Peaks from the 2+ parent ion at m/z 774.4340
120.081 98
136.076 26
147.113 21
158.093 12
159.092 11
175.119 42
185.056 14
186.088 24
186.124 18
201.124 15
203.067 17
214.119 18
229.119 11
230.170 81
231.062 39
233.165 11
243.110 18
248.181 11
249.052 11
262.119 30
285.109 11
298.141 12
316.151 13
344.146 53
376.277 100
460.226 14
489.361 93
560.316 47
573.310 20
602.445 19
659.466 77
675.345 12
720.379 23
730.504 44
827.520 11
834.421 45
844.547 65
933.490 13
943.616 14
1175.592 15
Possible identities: {"DDLFNVNAGIIK[TMT6plex]": 0.99}
Error: -1.5 ppm
Backbone bonds with an ion: 9 of 11
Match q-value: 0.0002
Observed mass: 1546.853 Da
Residues the ladder does not order: F4-N5
Marked peaks: 376.277 is y1, 120.081 is imm. F, 489.361 is y2, 230.170 is whole tag, 659.466 is y4, 844.547 is y6, 344.146 is b3, 730.504 is y5, 231.062 is b2, 262.119 is int. FN, 186.088 is int. NA, 602.445 is y3, 214.119 is int. NV, 186.124 is int. NV-28, 243.110 is int. NAG, 203.067 is a2, 201.124 is int. DL-28, 943.616 is y7, 316.151 is a3, 158.093 is int. NA-28, 229.119 is int. DL, 827.520 is y6-17

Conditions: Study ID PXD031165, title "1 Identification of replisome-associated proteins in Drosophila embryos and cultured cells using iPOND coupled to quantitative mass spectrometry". Sample source (organism): Drosophila melanogaster. Sample conditions: extract: iPOND streptavidin pull-down of EdU-labelled nascent chromatin; multiplexed conditions: EdU pulse and thymidine chase replicates. Protease for the digest: trypsin. The fragments were produced by HCD.